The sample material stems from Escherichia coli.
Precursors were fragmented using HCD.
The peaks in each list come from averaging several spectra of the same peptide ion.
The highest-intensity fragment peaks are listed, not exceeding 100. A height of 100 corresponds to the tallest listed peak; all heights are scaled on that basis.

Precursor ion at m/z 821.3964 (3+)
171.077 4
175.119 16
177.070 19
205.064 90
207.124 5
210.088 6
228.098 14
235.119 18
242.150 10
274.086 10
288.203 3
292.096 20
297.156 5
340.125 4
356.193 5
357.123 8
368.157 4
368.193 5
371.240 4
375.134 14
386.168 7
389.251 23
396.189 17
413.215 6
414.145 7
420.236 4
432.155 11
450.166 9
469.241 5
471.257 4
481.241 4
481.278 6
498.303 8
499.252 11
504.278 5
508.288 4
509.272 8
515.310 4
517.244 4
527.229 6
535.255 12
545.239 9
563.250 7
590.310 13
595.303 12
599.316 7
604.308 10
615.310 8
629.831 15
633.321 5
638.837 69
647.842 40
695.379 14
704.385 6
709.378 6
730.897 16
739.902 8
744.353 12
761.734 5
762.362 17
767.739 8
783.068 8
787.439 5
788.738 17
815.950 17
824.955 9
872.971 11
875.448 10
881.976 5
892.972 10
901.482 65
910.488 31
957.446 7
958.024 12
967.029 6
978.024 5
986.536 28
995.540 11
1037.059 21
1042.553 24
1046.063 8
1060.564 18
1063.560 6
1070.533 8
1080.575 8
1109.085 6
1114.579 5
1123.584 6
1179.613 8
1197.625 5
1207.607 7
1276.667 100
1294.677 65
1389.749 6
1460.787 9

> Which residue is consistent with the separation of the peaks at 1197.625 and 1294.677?
The interval measures 97.052 and matches proline (P), residue mass 97.053.

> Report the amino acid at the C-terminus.
R = arginine.

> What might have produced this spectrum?
M(ox)GST(ph)GIGNGIAIPHGKLEEDTLR
How sure: very likely, 85%
Lower-ranked matches: M(ox)GS(ph)TGIGNGIAIPHGKLEEDTLR - long shot, 15%
Too few site-determining ions to place the modification firmly.

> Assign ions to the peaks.
y1 175.119, a2 177.070, b2 205.064, PH-CO internal 207.124, b3-CH4SO 228.098, PH internal 235.119, GIA internal 242.150, b3-H2O 274.086, y2 288.203, b3 292.096, NGIA internal 356.193, y3-H2O 371.240, b4-H3PO4 375.134, y3 389.251, PHGK internal 420.236, b5-H3PO4 432.155, y4 504.278, b6-H3PO4 545.239, y10-H2O²⁺ 590.310, y10²⁺ 599.316, y5-H2O 615.310, y5 633.321, y11-H2O²⁺ 638.837, y11²⁺ 647.842, y12-H2O²⁺ 695.379, y12²⁺ 704.385, y13-H2O²⁺ 730.897, y13²⁺ 739.902, y6-H2O 744.353, y6 762.362, y14-H2O²⁺ 787.439, parent-H3PO4³⁺ 788.738, y15-H2O²⁺ 815.950, y15²⁺ 824.955, y16-H2O²⁺ 872.971, y7 875.448, y16²⁺ 881.976, y17-H2O²⁺ 901.482, y17²⁺ 910.488, b11-H3PO4 957.446, y18-H2O²⁺ 958.024, y18²⁺ 967.029, y19²⁺ 995.540, y20-H3PO4²⁺ 1037.059, y9-H2O 1042.553, y9 1060.564, b12-H3PO4 1070.533, y21-H3PO4²⁺ 1080.575, y22-H3PO4²⁺ 1109.085, y10-H2O 1179.613, y10 1197.625, y11-H2O 1276.667, y11 1294.677, y12-H2O 1389.749, y13-H2O 1460.787